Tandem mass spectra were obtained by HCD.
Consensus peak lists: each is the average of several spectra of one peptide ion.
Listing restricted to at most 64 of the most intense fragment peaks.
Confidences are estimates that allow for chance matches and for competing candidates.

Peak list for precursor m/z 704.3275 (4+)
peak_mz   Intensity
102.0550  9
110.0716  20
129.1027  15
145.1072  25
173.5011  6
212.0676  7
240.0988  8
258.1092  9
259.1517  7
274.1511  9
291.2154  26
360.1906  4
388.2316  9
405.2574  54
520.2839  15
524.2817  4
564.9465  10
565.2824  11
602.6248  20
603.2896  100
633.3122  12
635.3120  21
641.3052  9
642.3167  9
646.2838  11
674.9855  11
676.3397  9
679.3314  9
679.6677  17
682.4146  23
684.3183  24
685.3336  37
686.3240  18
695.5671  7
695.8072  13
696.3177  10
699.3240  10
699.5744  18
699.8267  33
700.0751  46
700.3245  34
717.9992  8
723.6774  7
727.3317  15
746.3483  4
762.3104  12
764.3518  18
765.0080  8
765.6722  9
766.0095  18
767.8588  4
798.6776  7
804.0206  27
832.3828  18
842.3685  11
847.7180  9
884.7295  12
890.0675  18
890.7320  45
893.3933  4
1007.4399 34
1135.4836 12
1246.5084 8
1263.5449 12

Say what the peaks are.
291.2154 is y_1 +K[+144.1021]; 405.2574 is y_2 +N; 520.2839 is y_3 +D; 635.3120 is y_4 +D; 764.3518 is y_5 +E; 893.3933 is y_6 +E; 1007.4399 is y_7 +N; 642.3167 is y_12(3+); 685.3336 is y_13(3+) +E; 723.6774 is y_14(3+) +D; 847.7180 is y_17(3+) +ENE; 274.1511 is b_1 +[+144.1021]-E; 646.2838 is b_4 +ENE; 564.9465 is b_10(3+); 603.2896 is b_11(3+) +D; 641.3052 is b_12(3+) +N; 684.3183 is b_13(3+) +E; 727.3317 is b_14(3+) +E; 765.6722 is b_15(3+) +D; 804.0206 is b_16(3+) +D; 388.2316 is y_2-NH3; 746.3483 is y_5-H2O; 699.8267 is prec-H2O(4+); 700.0751 is prec-NH3(4+); 102.0550 is immonium E; 145.1072 is tag ion; 565.2824 is b_10(3+) M+1; 700.3245 is prec-NH3(4+) M+1; 766.0095 is b_15(3+) M+1

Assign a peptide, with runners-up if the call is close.
1) [+144.1021]-EENEDEEK[+144.1021]K[+144.1021]EDNEEDDNK[+144.1021] (confidence 0.99)

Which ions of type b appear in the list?
b1, b4, b10, b11, b12, b13, b14, b15 and b16.

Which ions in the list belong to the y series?
y1, y2, y3, y4, y5, y6, y7, y12, y13, y14 and y17.

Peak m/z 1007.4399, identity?
The ion observed at m/z 1007.4399 is y_7. It represents the last 7 residues (NEEDDNK), charge 1+.